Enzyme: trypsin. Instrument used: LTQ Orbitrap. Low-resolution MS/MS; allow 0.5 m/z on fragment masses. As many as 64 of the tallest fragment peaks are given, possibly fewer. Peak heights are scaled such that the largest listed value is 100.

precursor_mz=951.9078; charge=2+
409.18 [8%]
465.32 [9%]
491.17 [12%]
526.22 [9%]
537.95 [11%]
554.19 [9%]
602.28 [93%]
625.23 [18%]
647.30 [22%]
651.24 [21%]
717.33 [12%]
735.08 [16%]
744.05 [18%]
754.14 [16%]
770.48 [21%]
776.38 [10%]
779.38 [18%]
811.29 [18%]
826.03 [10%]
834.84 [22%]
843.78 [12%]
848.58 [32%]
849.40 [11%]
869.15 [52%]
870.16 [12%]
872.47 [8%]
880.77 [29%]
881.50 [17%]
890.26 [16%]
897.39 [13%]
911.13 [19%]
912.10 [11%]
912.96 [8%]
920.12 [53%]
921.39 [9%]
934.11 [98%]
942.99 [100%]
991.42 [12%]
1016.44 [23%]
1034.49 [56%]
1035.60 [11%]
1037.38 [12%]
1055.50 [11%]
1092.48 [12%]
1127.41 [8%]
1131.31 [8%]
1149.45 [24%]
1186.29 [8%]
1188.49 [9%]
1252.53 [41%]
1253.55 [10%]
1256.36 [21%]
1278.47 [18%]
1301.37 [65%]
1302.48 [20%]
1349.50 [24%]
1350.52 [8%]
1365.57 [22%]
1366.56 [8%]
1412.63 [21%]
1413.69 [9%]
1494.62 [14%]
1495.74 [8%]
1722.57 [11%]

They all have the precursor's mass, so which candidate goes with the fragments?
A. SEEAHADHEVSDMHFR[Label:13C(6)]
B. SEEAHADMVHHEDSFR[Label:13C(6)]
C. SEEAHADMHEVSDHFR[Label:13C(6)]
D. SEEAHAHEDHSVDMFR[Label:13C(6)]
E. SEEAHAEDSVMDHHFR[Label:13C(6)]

E, peptide SEEAHAEDSVMDHHFR[Label:13C(6)]. The b and y ion matches total 10 for A, 8 for B, 9 for C, 9 for D and 20 for E.

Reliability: confident
Identified fragments: y3 at 465.32, a5 at 526.22, b5 at 554.19, y4 at 602.28, b6 at 625.23, b12(2+) at 651.24, y5 at 717.33, y12(2+) at 744.05, b7 at 754.14, y13-18(2+) at 770.48, y13(2+) or b14-18(2+) at 779.38, y14(2+) at 843.78, y6 at 848.58, y6+i at 849.40, b8 at 869.15, b8+i at 870.16, parent-18(2+) at 942.99, y8-18 at 1016.44, y8 at 1034.49, y8+i at 1035.60, b10-18 at 1037.38, b10 at 1055.50, y9-18 at 1131.31, y9 at 1149.45, b11 at 1186.29, y10 at 1278.47, b12 at 1301.37, b12+i at 1302.48, y11 at 1349.50, y11+i at 1350.52, b15 at 1722.57